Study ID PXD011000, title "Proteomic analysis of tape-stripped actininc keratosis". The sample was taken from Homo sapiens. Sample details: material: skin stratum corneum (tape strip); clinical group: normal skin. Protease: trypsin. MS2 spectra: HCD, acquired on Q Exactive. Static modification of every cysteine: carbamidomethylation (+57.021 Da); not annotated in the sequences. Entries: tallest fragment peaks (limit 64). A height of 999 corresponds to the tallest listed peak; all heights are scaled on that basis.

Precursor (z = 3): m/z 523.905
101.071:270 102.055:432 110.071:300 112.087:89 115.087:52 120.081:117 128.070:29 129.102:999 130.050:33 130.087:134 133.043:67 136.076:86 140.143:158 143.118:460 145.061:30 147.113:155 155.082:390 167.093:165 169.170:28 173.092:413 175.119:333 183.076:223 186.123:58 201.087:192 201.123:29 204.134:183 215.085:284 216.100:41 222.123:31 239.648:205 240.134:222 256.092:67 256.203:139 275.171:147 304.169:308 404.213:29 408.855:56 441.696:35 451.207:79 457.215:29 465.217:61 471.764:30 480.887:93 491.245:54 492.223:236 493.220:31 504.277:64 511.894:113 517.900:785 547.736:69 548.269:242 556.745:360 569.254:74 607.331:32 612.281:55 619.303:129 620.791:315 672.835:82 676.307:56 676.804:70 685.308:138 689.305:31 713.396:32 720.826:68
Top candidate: EAEKETCDEFRR (secure, 99%)
Modified residues: only the fixed ones
Molecular formula: C63H100N20O25S
Matched intensity: 46%
Bonds covered: 9 of 11
From protein: Serine protease inhibitor Kazal-type 5 (SPINK5, Q9NQ38)
Protein positions: 626-637
Precursor neutral mass: 1568.693 Da
What each peak is: 102.055 a1+, 112.087 imm(R-NH3), 120.081 imm(F), 133.043 imm(C(cam)), 173.092 a2+, 175.119 y1+, 183.076 b2-H2O+, 201.087 b2+, 239.648 y3++, 304.169 y4++, 441.696 y6++, 480.887 y11+++, 492.223 y7++, 517.900 precursor-H2O+++, 547.736 y8-H2O++, 556.745 y8++, 569.254 b5-H2O+, 607.331 y4+, 612.281 y9-NH3++, 620.791 y9++, 676.307 y10-H2O++, 676.804 y10-NH3++, 685.308 y10++, 720.826 y11++